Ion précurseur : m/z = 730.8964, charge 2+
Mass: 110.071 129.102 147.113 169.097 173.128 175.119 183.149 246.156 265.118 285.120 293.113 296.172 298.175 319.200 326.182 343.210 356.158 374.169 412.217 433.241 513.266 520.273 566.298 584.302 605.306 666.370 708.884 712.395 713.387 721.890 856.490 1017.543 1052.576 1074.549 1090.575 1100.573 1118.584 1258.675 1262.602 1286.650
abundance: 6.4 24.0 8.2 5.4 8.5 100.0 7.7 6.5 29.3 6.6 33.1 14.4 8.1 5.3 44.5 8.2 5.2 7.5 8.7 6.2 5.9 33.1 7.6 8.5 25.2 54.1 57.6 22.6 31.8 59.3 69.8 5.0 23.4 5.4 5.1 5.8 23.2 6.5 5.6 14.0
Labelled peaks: 169.097 is internal-PA | 175.119 is y1 | 246.156 is y2 | 265.118 is a2 | 293.113 is b2 | 326.182 is y3-NH3 | 343.210 is y3 | 374.169 is b3-H2O | 605.306 is b5 | 666.370 is y12 2+ | 721.890 is prec-H2O 2+ | 856.490 is y8 | 1017.543 is b9 | 1052.576 is y10-NH3 | 1100.573 is b10-H2O | 1118.584 is b10
Leading candidate: EYVGRPTTLTPAR (0.99)
Precursor mass error: -0.1 ppm
Bond coverage: 7 of 12
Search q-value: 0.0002
Species: Myxococcus xanthus
Neutral mass: 1459.778 Da
Order not fixed by the main ion series: V3-R5, P6-L9

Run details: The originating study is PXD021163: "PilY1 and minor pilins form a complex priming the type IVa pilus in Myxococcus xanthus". Sample source (organism): Myxococcus xanthus DK 1622. Cells lysed in 2% SLS at 95 °C, reduced (TCEP), alkylated (iodoacetamide), acetone precipitated, trypsin digested, C18 desalted; nanoLC C18 120 min gradient on Q Exactive Plus, data-dependent MS/MS, label-free quantification (iBAQ). Conditions of this sample: strain: DK1622 derivative. Peptides were generated by digestion with trypsin.